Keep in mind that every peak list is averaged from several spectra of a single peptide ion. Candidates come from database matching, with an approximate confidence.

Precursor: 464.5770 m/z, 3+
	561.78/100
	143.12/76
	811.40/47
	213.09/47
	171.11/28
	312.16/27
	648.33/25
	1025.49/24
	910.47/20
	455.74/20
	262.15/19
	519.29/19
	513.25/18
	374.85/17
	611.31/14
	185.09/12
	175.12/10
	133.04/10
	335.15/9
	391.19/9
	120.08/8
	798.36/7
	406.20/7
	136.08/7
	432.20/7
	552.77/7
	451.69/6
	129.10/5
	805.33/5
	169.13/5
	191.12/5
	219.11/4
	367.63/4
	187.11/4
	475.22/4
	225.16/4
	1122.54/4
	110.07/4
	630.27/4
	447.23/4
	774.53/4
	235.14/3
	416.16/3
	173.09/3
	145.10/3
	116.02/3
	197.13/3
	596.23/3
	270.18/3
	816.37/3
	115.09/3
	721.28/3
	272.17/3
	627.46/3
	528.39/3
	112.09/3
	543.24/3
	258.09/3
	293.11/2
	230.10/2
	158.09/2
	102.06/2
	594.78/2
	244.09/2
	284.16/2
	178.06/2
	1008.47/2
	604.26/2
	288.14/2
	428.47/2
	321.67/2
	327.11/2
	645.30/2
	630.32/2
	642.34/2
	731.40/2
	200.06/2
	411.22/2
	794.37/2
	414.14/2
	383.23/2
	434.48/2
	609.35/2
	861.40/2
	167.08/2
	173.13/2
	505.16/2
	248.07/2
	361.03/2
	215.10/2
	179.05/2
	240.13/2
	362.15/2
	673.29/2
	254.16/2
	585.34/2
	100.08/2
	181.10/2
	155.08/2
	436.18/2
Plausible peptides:
- GIVPDVYEKESR, 0.99
Theoretical neutral mass: 1390.7092 Da
Order taken from the database: G1-I2
Explained peaks:
  561.78 y9²⁺
  143.12 a2
  811.40 y6
  213.09 internal PD
  171.11 b2
  312.16 internal VPD
  648.33 y5
  1025.49 y8
  910.47 y7
  455.74 y7²⁺
  262.15 y2
  519.29 y4
  513.25 y8²⁺
  374.85 y9³⁺
  611.31 y10²⁺
  185.09 internal PD-CO
  175.12 y1
  391.19 y3
  406.20 y6²⁺
  136.08 Y immonium
  552.77 y9-H2O²⁺
  169.13 internal VP-CO
  187.11 internal DV-CO
  475.22 internal PDVY
  1122.54 y9
  447.23 y7-NH3²⁺
  197.13 internal VP
  270.18 b3
  112.09 R-NH3 immonium
  293.11 internal YE
  158.09 y1-NH3
  102.06 E immonium
  1008.47 y8-NH3
  604.26 internal PDVYE
  630.32 y5-H2O
  411.22 internal VPDV
  794.37 y6-NH3
  215.10 internal DV

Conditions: Sample source (organism): Homo sapiens. Fragmentation = HCD.